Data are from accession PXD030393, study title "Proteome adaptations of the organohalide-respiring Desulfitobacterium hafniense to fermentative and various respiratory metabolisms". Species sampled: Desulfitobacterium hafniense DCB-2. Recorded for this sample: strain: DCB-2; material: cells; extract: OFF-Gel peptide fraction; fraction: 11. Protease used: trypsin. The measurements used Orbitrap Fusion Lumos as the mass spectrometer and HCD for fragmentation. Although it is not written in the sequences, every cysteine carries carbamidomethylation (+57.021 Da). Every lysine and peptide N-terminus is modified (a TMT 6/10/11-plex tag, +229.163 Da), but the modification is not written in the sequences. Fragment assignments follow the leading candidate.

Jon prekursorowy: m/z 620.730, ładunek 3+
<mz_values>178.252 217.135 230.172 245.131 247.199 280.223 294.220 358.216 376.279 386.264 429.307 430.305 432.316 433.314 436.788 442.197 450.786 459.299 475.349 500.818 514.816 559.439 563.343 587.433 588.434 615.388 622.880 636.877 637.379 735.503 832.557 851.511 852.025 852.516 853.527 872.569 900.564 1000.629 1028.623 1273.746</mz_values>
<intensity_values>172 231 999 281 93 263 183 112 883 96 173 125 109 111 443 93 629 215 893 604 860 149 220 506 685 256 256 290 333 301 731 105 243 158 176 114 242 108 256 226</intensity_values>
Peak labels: 376.279 y1 +K, 475.349 y2 +V, 588.434 y3 +I, 735.503 y4 +F, 832.557 y5 +P, 1273.746 y9, 637.379 y9(2+), 587.433 b1 +K, 294.220 b1(2+), 386.264 b3(2+) +PS, 900.564 b4 +E, 450.786 b4(2+), 1028.623 b5 +Q, 514.816 b5(2+), 563.343 b6(2+) +P, 636.877 b7(2+) +F, 559.439 a1, 872.569 a4, 1000.629 a5, 217.135 int. PF-28, 245.131 int. PF, 358.216 int. PFI, 442.197 int. PSEQ, 230.172 intact tag
Proposed sequence: KPSEQPFIVK
Probability correct: 99%
Modified residues: only the fixed ones
Explained intensity: 73%
Cleavages seen: 8 of 9
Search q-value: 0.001
Order not fixed by the main ion series: P2-S3